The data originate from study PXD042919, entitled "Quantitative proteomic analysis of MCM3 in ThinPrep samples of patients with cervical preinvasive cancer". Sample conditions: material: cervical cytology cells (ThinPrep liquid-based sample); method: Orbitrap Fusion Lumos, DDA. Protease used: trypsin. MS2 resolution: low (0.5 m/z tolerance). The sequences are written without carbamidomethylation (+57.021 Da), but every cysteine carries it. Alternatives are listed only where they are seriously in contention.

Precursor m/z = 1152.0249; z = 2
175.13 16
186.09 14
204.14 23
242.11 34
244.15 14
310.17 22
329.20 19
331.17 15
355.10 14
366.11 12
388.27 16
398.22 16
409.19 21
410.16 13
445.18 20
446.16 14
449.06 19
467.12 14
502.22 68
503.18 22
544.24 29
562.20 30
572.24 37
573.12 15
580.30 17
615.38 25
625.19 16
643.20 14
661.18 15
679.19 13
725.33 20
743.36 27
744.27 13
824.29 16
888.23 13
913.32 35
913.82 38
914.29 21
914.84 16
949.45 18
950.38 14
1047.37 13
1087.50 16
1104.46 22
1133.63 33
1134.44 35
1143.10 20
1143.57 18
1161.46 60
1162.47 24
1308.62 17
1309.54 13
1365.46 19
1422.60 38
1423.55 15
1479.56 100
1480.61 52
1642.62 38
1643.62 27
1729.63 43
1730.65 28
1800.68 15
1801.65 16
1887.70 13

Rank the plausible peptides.
LQSSSASYGGGFGGGSCQLGGGRGV
How sure: 99%

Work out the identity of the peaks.
- y17, 1479.56
- y6, 502.22
- y13, 1161.46
- y17 13C, 1480.61
- y19, 1729.63
- y16, 1422.60
- y18, 1642.62
- y13-H2O²⁺, 572.24
- b2, 242.11
- y19 13C, 1730.65
- y18 13C, 1643.62
- y8, 743.36
- y7, 615.38
- y13 13C, 1162.47
- b5, 503.18
- y12, 1104.46
- parent-H2O²⁺, 1143.10
- y8-H2O, 725.33
- y5, 445.18
- b3, 329.20
- y15, 1365.46
- y14, 1308.62
- b8, 824.29
- b4-H2O, 398.22
- y4, 388.27
- y2, 175.13
- b7, 661.18
- y20, 1800.68
- y16 13C, 1423.55
- y3, 331.17
- b7-H2O, 643.20
- y14 13C, 1309.54
- y8 13C, 744.27
- y11, 1047.37
- y21, 1887.70